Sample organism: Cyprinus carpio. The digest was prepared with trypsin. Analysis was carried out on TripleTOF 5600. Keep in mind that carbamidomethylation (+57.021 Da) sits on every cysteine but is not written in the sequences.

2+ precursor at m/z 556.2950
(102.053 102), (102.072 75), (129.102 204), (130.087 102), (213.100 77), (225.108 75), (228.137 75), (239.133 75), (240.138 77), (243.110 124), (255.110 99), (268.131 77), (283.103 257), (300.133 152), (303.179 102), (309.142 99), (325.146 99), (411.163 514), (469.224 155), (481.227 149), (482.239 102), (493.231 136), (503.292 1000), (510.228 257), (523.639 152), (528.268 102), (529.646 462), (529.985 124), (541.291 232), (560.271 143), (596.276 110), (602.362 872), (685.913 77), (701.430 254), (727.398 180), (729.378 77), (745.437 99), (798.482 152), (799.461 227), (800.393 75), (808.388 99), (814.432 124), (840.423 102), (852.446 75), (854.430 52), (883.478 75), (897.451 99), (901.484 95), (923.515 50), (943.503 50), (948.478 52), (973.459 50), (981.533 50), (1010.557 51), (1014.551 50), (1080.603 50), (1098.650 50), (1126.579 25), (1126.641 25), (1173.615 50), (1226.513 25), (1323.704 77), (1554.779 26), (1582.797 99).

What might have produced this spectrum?
1) [-17.0265]-QGGGQVVSLQR, confident, 99%

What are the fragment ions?
243.110 internal GGQ | 255.110 a4+ | 283.103 b4+ | 303.179 y2+ | 411.163 b5+ | 503.292 y4+ | 510.228 b6+ | 602.362 y5+ | 701.430 y6+